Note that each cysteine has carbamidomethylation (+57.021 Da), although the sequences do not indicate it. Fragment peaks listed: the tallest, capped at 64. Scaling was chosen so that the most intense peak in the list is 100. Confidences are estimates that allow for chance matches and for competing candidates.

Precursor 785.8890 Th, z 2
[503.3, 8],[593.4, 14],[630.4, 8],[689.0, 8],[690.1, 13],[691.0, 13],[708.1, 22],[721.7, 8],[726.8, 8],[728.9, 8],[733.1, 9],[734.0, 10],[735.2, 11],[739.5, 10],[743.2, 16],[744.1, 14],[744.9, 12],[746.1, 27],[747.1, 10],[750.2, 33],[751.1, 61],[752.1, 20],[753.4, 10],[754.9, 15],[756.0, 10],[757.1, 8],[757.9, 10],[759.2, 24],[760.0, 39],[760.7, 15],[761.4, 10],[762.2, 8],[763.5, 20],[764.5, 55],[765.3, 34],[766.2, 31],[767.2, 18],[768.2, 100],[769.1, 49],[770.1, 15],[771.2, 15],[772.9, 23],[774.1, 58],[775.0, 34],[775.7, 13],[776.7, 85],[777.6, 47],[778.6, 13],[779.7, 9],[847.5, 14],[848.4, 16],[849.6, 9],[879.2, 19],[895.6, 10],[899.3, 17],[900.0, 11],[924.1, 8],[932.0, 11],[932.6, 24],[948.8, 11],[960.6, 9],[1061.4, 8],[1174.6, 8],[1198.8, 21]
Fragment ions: nothing assigned
ID: no confident match

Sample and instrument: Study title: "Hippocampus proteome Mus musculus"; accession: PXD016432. The sample was sourced from Mus musculus. Proteins were proteolysed with trypsin. Fragmentation: CID; instrument: Orbitrap Fusion ETD. Fragment m/z values are accurate only to about 0.5.